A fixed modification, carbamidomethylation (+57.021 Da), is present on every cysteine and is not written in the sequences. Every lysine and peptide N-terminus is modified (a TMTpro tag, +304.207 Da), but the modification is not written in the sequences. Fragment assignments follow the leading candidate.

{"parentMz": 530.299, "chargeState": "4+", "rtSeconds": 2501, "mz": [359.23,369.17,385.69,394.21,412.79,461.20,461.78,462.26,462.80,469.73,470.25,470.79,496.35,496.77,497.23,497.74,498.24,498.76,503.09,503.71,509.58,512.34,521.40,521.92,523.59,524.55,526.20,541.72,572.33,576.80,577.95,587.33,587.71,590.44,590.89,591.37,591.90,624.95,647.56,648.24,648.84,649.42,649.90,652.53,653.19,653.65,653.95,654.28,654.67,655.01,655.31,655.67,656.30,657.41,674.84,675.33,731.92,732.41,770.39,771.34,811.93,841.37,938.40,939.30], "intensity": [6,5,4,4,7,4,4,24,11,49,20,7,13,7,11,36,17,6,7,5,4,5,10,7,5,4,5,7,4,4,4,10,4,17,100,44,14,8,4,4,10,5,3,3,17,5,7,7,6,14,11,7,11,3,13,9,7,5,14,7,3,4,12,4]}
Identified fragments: 359.23 [y3 +LAR]; 496.35 [y4 +H]; 770.39 [y6 +NC]; 385.69 [y6++]; 841.37 [y7 +A]; 938.40 [y8 +P]; 469.73 [y8++]; 462.26 [b3++ +KSV]; 590.89 [b5++ +QE]; 674.84 [b7++ +PA]; 648.84 [b12+++]; 771.34 [y6 iso1]; 939.30 [y8 iso1]
Match: KSVQEPANCHLAR - near certain
Mods: only the fixed ones | Formula: C78[13C]14H154N24[15N]4O26S | Theoretical neutral mass: 2117.1661 Da | Protein match: Serotransferrin (TF, F7DHR8) | Residues: 588-600 | Neutral mass: 2117.167 Da

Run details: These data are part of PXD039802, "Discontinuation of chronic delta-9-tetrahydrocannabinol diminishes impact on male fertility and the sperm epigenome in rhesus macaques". Biological source: Macaca mulatta. Recorded for this sample: run type: fraction series; material: seminal fluid; mixed conditions: pre-THC, moderate THC, heavy THC and post-discontinuation samples plus pooled reference. The digesting enzyme was trypsin. The measurements were made on Orbitrap Fusion. MS2 resolution: low (0.5 m/z tolerance).